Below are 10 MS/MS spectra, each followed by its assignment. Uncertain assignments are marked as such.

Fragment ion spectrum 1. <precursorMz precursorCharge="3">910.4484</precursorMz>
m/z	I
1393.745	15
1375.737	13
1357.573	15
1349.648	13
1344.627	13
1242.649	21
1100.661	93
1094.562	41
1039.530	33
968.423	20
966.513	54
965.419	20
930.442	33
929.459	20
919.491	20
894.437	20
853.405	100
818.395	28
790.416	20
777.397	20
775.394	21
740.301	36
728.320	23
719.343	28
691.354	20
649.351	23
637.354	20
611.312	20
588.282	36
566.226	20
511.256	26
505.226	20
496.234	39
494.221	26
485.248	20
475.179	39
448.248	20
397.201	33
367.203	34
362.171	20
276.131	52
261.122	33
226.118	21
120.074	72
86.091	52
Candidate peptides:
* GEPSSPGELNFPYLFQLLEDEGYK (60%)
Precursor neutral mass: 2728.323 Da
Assigned peaks:
y4: 496.234
y6: 740.301
y15-18(2+): 929.459
b10: 968.423
b13-18: 1357.573

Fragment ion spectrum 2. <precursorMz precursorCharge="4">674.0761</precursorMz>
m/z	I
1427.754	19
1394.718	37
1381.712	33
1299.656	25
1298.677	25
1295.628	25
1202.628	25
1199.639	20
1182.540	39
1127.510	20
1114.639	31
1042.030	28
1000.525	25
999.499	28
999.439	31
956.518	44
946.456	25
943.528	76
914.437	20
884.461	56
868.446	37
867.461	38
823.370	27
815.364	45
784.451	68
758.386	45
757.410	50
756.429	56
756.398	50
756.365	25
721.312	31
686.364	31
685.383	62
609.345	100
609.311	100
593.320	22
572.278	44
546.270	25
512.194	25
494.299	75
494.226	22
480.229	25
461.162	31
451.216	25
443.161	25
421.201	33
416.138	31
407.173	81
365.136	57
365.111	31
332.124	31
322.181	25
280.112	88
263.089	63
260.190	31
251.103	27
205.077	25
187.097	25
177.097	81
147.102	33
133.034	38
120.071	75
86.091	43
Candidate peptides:
* GFC[Carbamidomethyl]FVSYLAHLVGDQDQFDSFLK (90%)
Formula: C125H177N29O36S
Precursor mass error: +4.5 ppm
Bond coverage: 8 of 22
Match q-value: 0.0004
From protein: Aminopeptidase B (RNPEP, Q9H4A4)
Precursor neutral mass: 2692.275 Da
Assigned peaks:
y4: 494.299
b4: 512.194
y13(2+): 756.365
y6: 756.398
y7: 884.461
y18(2+): 1042.030
b10: 1182.540
b11: 1295.628
b12: 1394.718

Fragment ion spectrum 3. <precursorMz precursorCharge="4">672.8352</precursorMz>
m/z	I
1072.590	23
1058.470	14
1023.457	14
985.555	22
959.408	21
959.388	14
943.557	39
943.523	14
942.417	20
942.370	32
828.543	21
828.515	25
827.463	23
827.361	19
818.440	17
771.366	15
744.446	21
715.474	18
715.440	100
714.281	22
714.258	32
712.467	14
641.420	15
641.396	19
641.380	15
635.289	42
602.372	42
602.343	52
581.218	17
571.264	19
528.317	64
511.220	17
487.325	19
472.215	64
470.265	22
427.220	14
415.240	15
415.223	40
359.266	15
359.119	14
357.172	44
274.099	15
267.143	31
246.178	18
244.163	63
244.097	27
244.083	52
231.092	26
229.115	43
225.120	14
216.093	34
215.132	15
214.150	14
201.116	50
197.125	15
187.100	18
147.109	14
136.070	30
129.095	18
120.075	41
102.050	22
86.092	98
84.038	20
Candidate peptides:
* QEDKDDLDVTELTNEDLLDQLVK (90%)
Formula: C113H186N28O47
Precursor mass error: +3.4 ppm
Bond coverage: 10 of 22
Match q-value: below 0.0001
From protein: Lamina-associated polypeptide 2, isoform alpha (TMPO, P42166)
Precursor neutral mass: 2687.312 Da
Assigned peaks:
y4(2+): 244.163
y2: 246.178
internal-NED: 359.119
y3: 359.266
internal-LLDQ: 470.265
y4: 487.325
b10-18(2+): 571.264
y5: 602.343
b6-17: 714.258
y6: 715.440
y7: 828.515
b8-17: 942.370
y8: 943.557
b8: 959.388
b9: 1058.470
y9: 1072.590

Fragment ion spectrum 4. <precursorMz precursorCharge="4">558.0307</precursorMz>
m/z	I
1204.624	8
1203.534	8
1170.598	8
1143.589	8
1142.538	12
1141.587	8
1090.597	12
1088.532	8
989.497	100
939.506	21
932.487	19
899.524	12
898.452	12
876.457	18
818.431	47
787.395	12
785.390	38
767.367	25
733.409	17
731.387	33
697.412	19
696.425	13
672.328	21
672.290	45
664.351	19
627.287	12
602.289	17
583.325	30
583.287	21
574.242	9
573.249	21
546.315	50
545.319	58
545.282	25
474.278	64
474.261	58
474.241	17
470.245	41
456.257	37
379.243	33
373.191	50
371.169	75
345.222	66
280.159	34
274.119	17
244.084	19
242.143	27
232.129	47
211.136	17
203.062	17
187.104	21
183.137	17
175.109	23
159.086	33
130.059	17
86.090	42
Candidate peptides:
* SDPLC[Carbamidomethyl]VLLQDVGGGSWAELGR (90%)
Formula: C96H153N27O32S
Precursor mass error: +1.8 ppm
Bond coverage: 9 of 20
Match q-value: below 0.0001
From protein: Copine-1 (CPNE1, Q99829)
Precursor neutral mass: 2228.094 Da
Assigned peaks:
y3: 345.222
internal-LC[Carbamidomethyl]V: 373.191
y4-18: 456.257
internal-PLC[Carbamidomethyl]V: 470.245
y4: 474.261
internal-PLC[Carbamidomethyl]VL: 583.325
y12(2+): 602.289
b6: 672.290
y6: 731.387
b7-18: 767.367
b7: 785.390
y7: 818.431
y10: 989.497
y11: 1088.532

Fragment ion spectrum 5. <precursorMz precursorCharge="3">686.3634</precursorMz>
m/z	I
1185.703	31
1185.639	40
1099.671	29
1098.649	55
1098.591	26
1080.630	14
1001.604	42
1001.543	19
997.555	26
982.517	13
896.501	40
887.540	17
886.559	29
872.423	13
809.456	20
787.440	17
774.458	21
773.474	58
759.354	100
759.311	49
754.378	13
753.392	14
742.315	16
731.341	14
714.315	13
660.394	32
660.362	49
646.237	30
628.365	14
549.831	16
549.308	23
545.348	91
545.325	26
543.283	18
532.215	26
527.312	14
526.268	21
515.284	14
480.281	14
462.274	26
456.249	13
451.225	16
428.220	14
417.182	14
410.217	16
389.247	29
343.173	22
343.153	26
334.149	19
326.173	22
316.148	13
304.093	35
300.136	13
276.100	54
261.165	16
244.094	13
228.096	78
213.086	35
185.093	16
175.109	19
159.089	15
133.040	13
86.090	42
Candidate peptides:
* LFADAGLVC[Carbamidomethyl]ITSFISPFAK (90%)
Formula: C97H149N21O26S
Precursor mass error: -1.0 ppm
Bond coverage: 7 of 18
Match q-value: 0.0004
From protein: Bifunctional 3'-phosphoadenosine 5'-phosphosulfate synthase 2 (PAPSS2, O95340)
Precursor neutral mass: 2056.068 Da
Assigned peaks:
b2: 261.165
y4: 462.274
y5: 549.308
b8: 787.440
y7: 809.456
y8: 896.501
y9: 997.555

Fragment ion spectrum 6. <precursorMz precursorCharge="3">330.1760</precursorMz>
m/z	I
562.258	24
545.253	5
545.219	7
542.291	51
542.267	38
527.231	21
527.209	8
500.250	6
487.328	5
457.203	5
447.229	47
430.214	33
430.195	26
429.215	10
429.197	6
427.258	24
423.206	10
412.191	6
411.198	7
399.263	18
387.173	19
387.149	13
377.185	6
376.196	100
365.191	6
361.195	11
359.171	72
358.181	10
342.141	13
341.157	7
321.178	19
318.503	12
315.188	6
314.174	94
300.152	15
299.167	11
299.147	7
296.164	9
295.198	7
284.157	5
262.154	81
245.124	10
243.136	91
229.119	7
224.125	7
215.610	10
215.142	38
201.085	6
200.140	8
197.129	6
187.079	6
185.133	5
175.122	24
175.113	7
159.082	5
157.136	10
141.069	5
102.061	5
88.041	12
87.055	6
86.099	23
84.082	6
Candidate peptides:
* LEALDANSR (99%)
Formula: C40H69N13O16
Precursor mass error: +7.7 ppm
Bond coverage: 7 of 8
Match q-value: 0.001
From protein: Clathrin light chain A (CLTA, P09496)
Precursor neutral mass: 987.506 Da
Assigned peaks:
Imm-L/I: 86.099
Imm-N: 87.055
Imm-D: 88.041
y1: 175.122
a2: 215.142
y4-17(2+): 215.610
y4(2+): 224.125
internal-LD: 229.119
b2: 243.136
y2-17: 245.124
y2: 262.154
b3-18: 296.164
b3: 314.174
y3-18: 358.181
y3-17: 359.171
y3: 376.196
a4: 399.263
b4: 427.258
y4-18: 429.215
y4-17: 430.214
y4: 447.229
b5: 542.291
y5: 562.258

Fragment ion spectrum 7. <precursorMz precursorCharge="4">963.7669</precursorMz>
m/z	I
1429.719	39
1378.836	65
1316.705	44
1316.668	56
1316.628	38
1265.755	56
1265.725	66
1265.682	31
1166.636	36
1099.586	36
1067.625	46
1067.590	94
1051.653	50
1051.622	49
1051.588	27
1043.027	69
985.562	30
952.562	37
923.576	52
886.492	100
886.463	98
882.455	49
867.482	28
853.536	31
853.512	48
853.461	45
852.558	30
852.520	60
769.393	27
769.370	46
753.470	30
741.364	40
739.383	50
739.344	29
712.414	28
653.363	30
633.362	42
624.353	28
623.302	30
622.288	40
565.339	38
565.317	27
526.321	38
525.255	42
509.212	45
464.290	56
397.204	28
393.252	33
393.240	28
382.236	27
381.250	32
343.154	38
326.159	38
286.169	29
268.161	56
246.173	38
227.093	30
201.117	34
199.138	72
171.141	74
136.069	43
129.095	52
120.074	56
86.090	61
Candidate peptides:
* VVSLKPEVAQVDLYILGQADHFIGNC[Carbamidomethyl]VSSFTAFVK (90%)
Formula: C177H275N43O51S
Precursor mass error: +10.8 ppm
Bond coverage: 13 of 34
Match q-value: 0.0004
From protein: GDP-fucose protein O-fucosyltransferase 1 (POFUT1, Q9H488)
Precursor neutral mass: 3851.038 Da
Assigned peaks:
b3-18: 268.161
b4-18: 381.250
y3: 393.252
y4: 464.290
b10(2+): 526.321
y5: 565.339
b12-18(2+): 624.353
b12(2+): 633.362
y6: 712.414
b7: 753.470
b8: 852.520
y8: 886.463
b9: 923.576
y9: 985.562
b10: 1051.622
b12: 1265.725
y12: 1316.628
y13: 1429.719

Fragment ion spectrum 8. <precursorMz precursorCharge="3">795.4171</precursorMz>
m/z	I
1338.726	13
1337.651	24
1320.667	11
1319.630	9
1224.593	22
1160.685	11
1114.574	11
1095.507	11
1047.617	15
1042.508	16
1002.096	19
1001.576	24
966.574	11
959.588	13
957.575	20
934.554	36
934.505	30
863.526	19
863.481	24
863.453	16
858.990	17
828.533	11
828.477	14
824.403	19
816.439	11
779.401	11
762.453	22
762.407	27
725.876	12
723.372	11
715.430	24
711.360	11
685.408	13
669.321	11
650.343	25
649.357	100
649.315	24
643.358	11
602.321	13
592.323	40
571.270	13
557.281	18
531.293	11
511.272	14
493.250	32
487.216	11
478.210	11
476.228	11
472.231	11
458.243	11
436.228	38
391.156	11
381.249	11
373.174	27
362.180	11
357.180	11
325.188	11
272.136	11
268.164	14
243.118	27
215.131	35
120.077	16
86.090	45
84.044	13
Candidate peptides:
* FSSSSPFQNLEIIATLGVGGFGR (90%)
Formula: C108H166N28O33
Precursor mass error: +5.1 ppm
Bond coverage: 8 of 22
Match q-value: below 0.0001
From protein: cGMP-dependent protein kinase 2 (PRKG2, Q13237)
Precursor neutral mass: 2383.229 Da
Assigned peaks:
Imm-E-18: 84.044
internal-NLE: 357.180
y3-17: 362.180
b4-18: 391.156
y4: 436.228
y5-17: 476.228
y5: 493.250
y6: 592.323
y9: 863.481
y10: 934.505
b10: 1095.507
y12: 1160.685
b12-18: 1319.630
b12: 1337.651

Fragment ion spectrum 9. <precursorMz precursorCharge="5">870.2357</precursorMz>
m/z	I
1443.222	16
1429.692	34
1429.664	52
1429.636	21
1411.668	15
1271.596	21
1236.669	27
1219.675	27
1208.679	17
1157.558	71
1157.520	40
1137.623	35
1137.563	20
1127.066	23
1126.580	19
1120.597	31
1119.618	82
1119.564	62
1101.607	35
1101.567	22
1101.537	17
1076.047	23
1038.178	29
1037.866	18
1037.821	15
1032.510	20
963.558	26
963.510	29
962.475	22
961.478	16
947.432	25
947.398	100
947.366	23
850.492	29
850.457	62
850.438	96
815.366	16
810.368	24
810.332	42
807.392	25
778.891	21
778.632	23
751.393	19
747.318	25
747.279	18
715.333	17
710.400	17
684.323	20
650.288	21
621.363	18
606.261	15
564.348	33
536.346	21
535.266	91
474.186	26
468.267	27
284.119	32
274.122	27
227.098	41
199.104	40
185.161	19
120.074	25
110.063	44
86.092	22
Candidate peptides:
* VLTLHGNDISSVPEGSFNDLTSLSHLALGTNPLHC[Carbamidomethyl]DC[Carbamidomethyl]SLR (90%)
Formula: C185H296N54O63S2
Precursor mass error: +8.3 ppm
Bond coverage: 14 of 39
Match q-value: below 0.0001
From protein: Slit homolog 3 protein (SLIT3, O75094)
Precursor neutral mass: 4346.142 Da
Assigned peaks:
a2: 185.161
y7(2+): 474.186
y4: 535.266
b5: 564.348
b6: 621.363
y5: 650.288
y12(2+): 715.333
b15-18(2+): 751.393
y14(2+): 807.392
y6: 810.332
b8: 850.438
y7: 947.398
y26(3+): 962.475
b9: 963.510
y18(2+): 1032.510
y28(3+): 1037.821
b11-18: 1119.564
y9: 1157.520
b12: 1236.669
y12: 1429.636

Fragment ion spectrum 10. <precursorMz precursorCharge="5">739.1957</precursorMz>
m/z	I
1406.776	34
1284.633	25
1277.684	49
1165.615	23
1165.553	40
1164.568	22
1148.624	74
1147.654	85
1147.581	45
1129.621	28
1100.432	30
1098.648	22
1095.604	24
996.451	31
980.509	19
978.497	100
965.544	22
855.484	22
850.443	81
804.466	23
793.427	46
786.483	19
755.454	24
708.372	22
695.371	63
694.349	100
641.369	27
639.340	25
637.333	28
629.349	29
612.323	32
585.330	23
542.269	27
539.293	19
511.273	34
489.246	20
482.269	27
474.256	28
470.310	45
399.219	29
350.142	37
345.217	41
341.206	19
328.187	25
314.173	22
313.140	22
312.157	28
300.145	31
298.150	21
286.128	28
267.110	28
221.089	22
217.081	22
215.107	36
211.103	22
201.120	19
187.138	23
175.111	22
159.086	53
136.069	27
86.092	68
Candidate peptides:
* LIHEQDLEWLQQADVVVAEVTQPSLGVGYELGR (90%)
Formula: C165H259N43O53
Precursor mass error: +14.3 ppm
Bond coverage: 8 of 32
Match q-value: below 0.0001
From protein: 5-hydroxymethyl-dUMP N-hydrolase (DNPH1, O43598)
Precursor neutral mass: 3690.942 Da
Assigned peaks:
internal-DVV: 314.173
y9(2+): 482.269
y5: 637.333
b10(2+): 639.340
y6: 694.349
y7: 793.427
y8: 850.443
b8: 978.497
y11-18: 1129.621
b9: 1164.568

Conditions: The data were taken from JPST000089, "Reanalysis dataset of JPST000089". Sample source (organism): Homo sapiens. Proteins were cut into peptides with trypsin. Data were collected on TripleTOF 5600.